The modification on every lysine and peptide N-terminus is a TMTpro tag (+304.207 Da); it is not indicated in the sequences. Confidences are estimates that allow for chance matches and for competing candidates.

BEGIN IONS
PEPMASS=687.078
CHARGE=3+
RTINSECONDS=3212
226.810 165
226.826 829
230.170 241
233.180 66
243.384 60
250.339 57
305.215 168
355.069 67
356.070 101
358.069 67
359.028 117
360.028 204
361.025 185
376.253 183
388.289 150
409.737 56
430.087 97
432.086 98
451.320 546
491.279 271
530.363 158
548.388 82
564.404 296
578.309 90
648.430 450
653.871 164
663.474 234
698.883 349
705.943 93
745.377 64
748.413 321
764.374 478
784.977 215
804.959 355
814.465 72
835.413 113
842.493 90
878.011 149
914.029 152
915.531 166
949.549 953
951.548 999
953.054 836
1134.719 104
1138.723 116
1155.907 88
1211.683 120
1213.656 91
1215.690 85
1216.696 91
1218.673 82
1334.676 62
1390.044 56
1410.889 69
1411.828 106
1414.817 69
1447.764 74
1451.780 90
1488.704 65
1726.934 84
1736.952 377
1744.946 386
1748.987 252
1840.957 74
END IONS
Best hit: ADSADAEKVIK
Assignment confidence: 99%
Modified residues: only the fixed ones | Elemental formula: C72[13C]21H158N16[15N]6O28 | Monoisotopic mass: 2058.2143 Da | Intensity explained: 33% | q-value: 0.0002 | Measured neutral mass: 2058.212 Da | Stretches of unproven order: none
Peak identities: y1 at 451.320, b5 at 764.374, y6²⁺ at 648.430, b10²⁺ at 804.959, b8²⁺ at 698.883, b9²⁺ at 748.413, y2 at 564.404, b2 at 491.279, y3 at 663.474, y9²⁺ at 784.977, b1 at 376.253, tag ion at 305.215, b6 at 835.413, y7²⁺ at 705.943, b3 at 578.309, y10²⁺ at 842.493, y4²⁺ at 548.388, y7 at 1410.889

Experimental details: The protease here was trypsin. Spectra from Orbitrap Fusion Lumos.